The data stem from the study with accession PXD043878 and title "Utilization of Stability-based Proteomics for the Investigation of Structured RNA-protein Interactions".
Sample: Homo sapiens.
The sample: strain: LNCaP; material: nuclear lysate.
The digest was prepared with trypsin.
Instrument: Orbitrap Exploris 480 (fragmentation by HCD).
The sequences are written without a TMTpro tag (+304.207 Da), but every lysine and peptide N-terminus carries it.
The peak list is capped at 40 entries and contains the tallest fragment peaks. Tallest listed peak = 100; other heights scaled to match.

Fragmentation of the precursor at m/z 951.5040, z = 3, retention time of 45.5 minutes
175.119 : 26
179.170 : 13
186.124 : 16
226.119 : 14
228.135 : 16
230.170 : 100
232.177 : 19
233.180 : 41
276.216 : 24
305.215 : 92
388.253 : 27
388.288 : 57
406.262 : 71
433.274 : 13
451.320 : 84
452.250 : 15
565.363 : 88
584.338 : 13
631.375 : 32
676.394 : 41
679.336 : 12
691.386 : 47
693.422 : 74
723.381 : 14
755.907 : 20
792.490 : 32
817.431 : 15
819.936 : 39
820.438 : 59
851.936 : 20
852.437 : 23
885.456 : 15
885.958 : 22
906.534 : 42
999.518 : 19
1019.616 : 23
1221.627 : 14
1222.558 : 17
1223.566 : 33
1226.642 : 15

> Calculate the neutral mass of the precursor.
By the relation M = (m/z − 1.00728) × 3, M is 2851.490 Da.

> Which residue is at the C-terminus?
Lysine (K).

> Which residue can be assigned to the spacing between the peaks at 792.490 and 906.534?
Peak-to-peak difference 114.044; matches asparagine (N), residue mass 114.043.

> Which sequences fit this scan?
M(ox)SMKEVDEQMLNVQNK
P(correct): 0.90
Alternatives: MSM(ox)KEVDEQMLNVQNK (prob. 0.05)
The doubt is over which residue is modified.

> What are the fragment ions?
* 451.320 = y1
* 565.363 = y2
* 693.422 = y3
* 792.490 = y4
* 906.534 = y5
* 1019.616 = y6
* 452.250 = b1
* 723.381 = b7^2
* 851.936 = b9^2
* 676.394 = y3-17
* 305.215 = tag ion
* 852.437 = b9^2 13C

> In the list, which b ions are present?
b1, b7 and b9.

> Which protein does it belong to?
Tubulin beta-4B chain (TUBB4B, P68371), residues 321 to 336; the same sequence is also encoded elsewhere (other genes: 3).